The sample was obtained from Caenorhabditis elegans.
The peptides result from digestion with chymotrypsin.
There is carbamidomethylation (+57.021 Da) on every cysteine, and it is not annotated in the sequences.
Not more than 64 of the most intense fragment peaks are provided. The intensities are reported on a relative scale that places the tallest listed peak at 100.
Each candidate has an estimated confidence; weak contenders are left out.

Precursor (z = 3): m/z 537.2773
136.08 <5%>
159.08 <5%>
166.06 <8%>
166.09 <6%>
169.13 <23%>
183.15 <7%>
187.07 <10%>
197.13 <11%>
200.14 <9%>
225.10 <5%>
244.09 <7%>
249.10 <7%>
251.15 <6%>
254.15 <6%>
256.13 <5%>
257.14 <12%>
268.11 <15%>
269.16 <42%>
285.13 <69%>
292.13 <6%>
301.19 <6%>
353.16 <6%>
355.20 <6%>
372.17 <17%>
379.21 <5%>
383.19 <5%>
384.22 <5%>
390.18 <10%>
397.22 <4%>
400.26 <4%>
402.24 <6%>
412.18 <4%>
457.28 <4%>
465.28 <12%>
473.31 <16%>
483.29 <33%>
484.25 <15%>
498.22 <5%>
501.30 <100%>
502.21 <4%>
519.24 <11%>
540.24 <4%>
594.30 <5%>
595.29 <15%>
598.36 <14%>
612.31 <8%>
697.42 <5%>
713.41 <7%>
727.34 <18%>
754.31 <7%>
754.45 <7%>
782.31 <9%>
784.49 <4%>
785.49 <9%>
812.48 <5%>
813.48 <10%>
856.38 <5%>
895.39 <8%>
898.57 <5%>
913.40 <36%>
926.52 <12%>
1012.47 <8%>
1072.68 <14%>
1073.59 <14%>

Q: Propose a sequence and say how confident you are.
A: KATTVPVGEDQSQHL - 99%

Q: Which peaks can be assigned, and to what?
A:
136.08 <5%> [unknown]
159.08 <5%> [int(GE-CO)]
166.06 <8%> [unknown]
166.09 <6%> [unknown]
169.13 <23%> [int(VP-CO)]
183.15 <7%> [unknown]
187.07 <10%> [int(GE)]
197.13 <11%> [int(VP)]
200.14 <9%> [b2]
225.10 <5%> [unknown]
244.09 <7%> [int(DQ)]
249.10 <7%> [unknown]
251.15 <6%> [y2-H2O]
254.15 <6%> [int(PVG)]
256.13 <5%> [unknown]
257.14 <12%> [unknown]
268.11 <15%> [unknown]
269.16 <42%> [y2]
285.13 <69%> [unknown]
292.13 <6%> [unknown]
301.19 <6%> [b3]
353.16 <6%> [int(SQH)]
355.20 <6%> [unknown]
372.17 <17%> [unknown]
379.21 <5%> [y3-H2O]
383.19 <5%> [int(PVGE)]
384.22 <5%> [b4-H2O]
390.18 <10%> [unknown]
397.22 <4%> [y3]
400.26 <4%> [unknown]
402.24 <6%> [b4]
412.18 <4%> [unknown]
457.28 <4%> [unknown]
465.28 <12%> [unknown]
473.31 <16%> [a5]
483.29 <33%> [b5-H2O]
484.25 <15%> [y4]
498.22 <5%> [y9-NH3(2+)]
501.30 <100%> [b5]
502.21 <4%> [unknown]
519.24 <11%> [unknown]
540.24 <4%> [unknown]
594.30 <5%> [y5-H2O]
595.29 <15%> [y5-NH3]
598.36 <14%> [b6]
612.31 <8%> [y5]
697.42 <5%> [b7]
713.41 <7%> [unknown]
727.34 <18%> [y6]
754.31 <7%> [unknown]
754.45 <7%> [b8]
782.31 <9%> [unknown]
784.49 <4%> [unknown]
785.49 <9%> [unknown]
812.48 <5%> [unknown]
813.48 <10%> [unknown]
856.38 <5%> [y7]
895.39 <8%> [y8-H2O]
898.57 <5%> [unknown]
913.40 <36%> [y8]
926.52 <12%> [unknown]
1012.47 <8%> [y9]
1072.68 <14%> [unknown]
1073.59 <14%> [unknown]

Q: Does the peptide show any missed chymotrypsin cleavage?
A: Missed sites: 0.

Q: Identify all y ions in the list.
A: y2, y3, y4, y5, y6, y7, y8 and y9.

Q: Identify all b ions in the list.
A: b2, b3, b4, b5, b6, b7 and b8.